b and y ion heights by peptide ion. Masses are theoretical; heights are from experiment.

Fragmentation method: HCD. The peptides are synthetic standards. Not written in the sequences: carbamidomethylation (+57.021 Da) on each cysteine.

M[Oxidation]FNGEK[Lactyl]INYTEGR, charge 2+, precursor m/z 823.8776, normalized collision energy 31
175.119 86 y1
232.140 49 y2
295.111 42 b2
361.183 34 y3
370.172 21 y6 2+
398.171 14 b6 2+
462.231 41 y4
591.293 4 y9 2+
593.266 5 b9 2+
625.294 26 y5
739.337 100 y6
795.334 2 b6
852.421 67 y7
1052.537 37 y8
1181.580 26 y9
1238.601 20 y10
1286.572 7 b10

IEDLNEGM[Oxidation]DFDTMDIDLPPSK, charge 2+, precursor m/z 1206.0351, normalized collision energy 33
147.113 9 y1
234.145 9 y2
243.134 8 b2
331.198 17 y3
358.161 24 b3
428.250 100 y4
541.334 12 y5

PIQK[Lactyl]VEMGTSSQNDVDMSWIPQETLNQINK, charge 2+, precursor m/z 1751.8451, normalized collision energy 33
211.144 25 b2
261.156 100 y2
374.240 37 y3
616.341 34 y5
1184.627 36 y10

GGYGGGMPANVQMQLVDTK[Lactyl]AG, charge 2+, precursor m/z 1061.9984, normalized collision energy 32
115.050 2 b2
147.076 9 y2
278.114 4 b3
335.135 13 b4
347.193 100 y3
392.156 17 b5
448.240 37 y4
449.178 14 b6
563.267 15 y5
580.218 50 b7
631.326 1 y11 2+
662.336 31 y6
677.271 5 b8
748.308 18 b9
775.420 11 y7
862.351 13 b10
866.424 2 y16 2+
903.478 14 y8
961.420 55 b11
1024.482 5 b20 2+
1034.519 5 y9
1089.478 22 b12
1162.577 6 y10
1220.519 13 b13
1348.577 6 b14
1461.661 13 b15
1543.778 1 y14
1560.730 25 b16
1675.757 4 b17
1776.804 15 b18
1788.862 5 y17
1976.920 2 b19

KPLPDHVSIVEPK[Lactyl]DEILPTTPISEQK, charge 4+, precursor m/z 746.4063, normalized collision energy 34
147.113 10 y1
226.155 2 b2
275.171 6 y2
339.239 4 b3
344.692 3 b6 2+
351.195 4 y6 2+
394.227 3 b7 2+
401.719 2 y7 2+
404.214 3 y3
437.743 8 b8 2+
438.247 5 b12 3+
491.246 16 y4
494.285 7 b9 2+
500.769 16 y9 2+
543.819 10 b10 2+
551.319 3 b5
557.311 3 y10 2+
604.330 3 y5
608.340 31 b11 2+
656.867 8 b12 2+
688.378 4 b6
701.383 48 y6
756.925 11 b13 2+
787.446 9 b7
802.430 16 y7
814.438 19 b14 2+
860.470 1 b23 3+
874.478 4 b8
878.959 31 b15 2+
903.478 13 y8
903.485 13 b24 3+
935.501 10 b16 2+
987.562 13 b9
992.044 4 b17 2+
1000.531 100 y9
1086.631 19 b10
1113.615 15 y10
1215.673 62 b11
1216.650 41 y21 2+
1226.699 2 y11
1470.769 2 y13
1512.842 1 b13

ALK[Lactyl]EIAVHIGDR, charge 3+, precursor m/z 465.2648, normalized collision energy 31
174.087 8 y3 2+
175.119 100 y1
185.128 28 b2
193.126 1 b3 2+
290.146 9 y2
299.159 78 y5 2+
347.167 56 y3
348.693 9 y6 2+
384.212 35 y7 2+
385.245 28 b3
440.754 25 y8 2+
460.251 34 y4
505.275 40 y9 2+
514.287 15 b4
524.313 3 b9 2+
597.310 72 y5
605.333 55 y10 2+
627.371 5 b5
696.379 34 y6
698.408 3 b6
767.416 71 y7
880.500 20 y8
1009.543 1 y9

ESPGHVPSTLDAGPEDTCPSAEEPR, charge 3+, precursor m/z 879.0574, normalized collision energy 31
175.119 62 y1
217.082 1 b2
272.172 37 y2
314.135 2 b3
371.156 1 b4
393.193 15 y7 2+
401.214 11 y3
446.712 1 b9 2+
473.208 5 y8 2+
503.254 2 b10 2+
508.215 8 b5
530.257 7 y4
601.294 7 y5
607.283 34 b6
624.796 2 b13 2+
645.767 1 y11 2+
688.326 10 y6
694.293 25 y12 2+
704.336 2 b7
722.804 5 y13 2+
785.379 100 y7
795.358 5 b16 2+
892.416 2 b9
925.897 1 b18 2+
945.409 18 y8
966.418 3 y18 2+
974.423 2 b19 2+
1005.500 4 b10
1046.457 7 y9
1120.527 6 b11
1161.484 11 y10
1191.564 9 b12
1210.045 2 y23 2+
1248.585 9 b13
1290.527 4 y11
1387.579 12 y12
1444.601 8 y13
1690.755 2 b17
1850.786 1 b18

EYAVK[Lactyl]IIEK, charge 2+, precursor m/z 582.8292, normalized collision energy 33
147.113 84 y1
276.155 35 y2
293.113 16 b2
389.239 49 y3
401.258 13 y6 2+
463.219 7 b4
502.324 41 y4
702.440 100 y5
801.508 55 y6
872.545 71 y7